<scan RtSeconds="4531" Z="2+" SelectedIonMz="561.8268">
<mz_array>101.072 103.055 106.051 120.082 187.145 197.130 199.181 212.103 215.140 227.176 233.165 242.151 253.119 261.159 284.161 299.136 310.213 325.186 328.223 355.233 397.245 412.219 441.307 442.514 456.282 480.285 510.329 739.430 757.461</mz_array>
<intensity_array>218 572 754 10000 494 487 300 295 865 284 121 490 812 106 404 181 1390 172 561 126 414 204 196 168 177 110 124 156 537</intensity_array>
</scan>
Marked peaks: [(106.051, "y(1) +S"), (253.119, "y(2) +F"), (215.140, "b(2) +IT"), (328.223, "b(3) +L"), (441.307, "b(4) +L"), (197.130, "b(2)-H2O"), (310.213, "b(3)-H2O"), (739.430, "b(7)-H2O"), (187.145, "a(2)"), (199.181, "internal LL-CO"), (227.176, "internal LL"), (233.165, "internal IF-CO"), (242.151, "internal LQ"), (261.159, "internal IF"), (355.233, "internal LLQ"), (456.282, "internal TLLQ"), (101.072, "imm Q"), (120.082, "imm F")]
Assignment: ITLLQTSIFS
Confidence in the match: 0.99
Monoisotopic mass: 1121.6332 Da; Precursor mass error: +5.2 ppm; Explained intensity: 85%; Backbone bonds with an ion: 5 of 9; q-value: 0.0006; Measured neutral mass: 1121.639 Da; Order not fixed by the main ion series: I1-T2, Q5-I8

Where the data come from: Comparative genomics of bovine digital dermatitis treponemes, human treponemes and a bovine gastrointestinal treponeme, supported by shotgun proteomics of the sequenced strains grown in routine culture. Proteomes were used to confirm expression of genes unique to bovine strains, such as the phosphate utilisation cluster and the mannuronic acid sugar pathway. Sample conditions: material: cell pellet. Enzymatic digestion was performed using trypsin. Spectra from Q Exactive.